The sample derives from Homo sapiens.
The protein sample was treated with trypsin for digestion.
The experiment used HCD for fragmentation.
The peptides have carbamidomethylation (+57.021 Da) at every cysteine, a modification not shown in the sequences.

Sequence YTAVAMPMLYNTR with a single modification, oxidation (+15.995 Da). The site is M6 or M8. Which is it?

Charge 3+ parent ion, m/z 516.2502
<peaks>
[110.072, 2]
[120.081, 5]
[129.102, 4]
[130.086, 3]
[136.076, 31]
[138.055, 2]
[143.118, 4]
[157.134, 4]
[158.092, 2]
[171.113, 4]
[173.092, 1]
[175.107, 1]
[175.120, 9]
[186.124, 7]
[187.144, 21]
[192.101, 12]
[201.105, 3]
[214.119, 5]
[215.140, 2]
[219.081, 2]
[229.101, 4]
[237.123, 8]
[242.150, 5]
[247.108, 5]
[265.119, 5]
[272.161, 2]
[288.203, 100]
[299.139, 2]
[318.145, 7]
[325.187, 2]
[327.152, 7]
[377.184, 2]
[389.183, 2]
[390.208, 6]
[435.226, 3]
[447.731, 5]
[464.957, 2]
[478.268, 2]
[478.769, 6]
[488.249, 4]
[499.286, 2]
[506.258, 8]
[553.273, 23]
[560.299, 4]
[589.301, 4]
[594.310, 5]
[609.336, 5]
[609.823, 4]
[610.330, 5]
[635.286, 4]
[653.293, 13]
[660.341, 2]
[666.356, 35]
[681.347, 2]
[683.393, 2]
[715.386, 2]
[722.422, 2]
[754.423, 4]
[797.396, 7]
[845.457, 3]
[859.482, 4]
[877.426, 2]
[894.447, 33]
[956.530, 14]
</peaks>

Modification site M6, peptide YTAVAM[+15.9949]PMLYNTR. Supporting ion data: b6+ at 653.293, y6+ at 797.396 and y7+ at 894.447. Fit: M6, not M8.

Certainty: almost certain, 99%
Fragment matches: 175.12 y1+, 390.21 y3+, 553.27 y4+, 666.36 y5+, 797.40 y6+, 894.45 y7+, 447.73 y7++, 265.12 b2+, 435.23 b4+, 506.26 b5+, 653.29 b6+, 158.09 y1-NH3+, 877.43 y7-NH3+, 247.11 b2-H2O+, 318.15 b3-H2O+, 488.25 b5-H2O+, 589.30 b6-CH4SO+, 635.29 b6-H2O+, 237.12 a2+, 478.27 a5+, 143.12 internal-AV-CO, 171.11 internal-AV, 173.09 internal-TA, 201.11 internal-PM-CO, 219.08 internal-AM[+15.9949], 229.10 internal-PM, 242.15 internal-AVA, 272.16 internal-TAV, 389.18 internal-AVAM[+15.9949], 136.08 Y immonium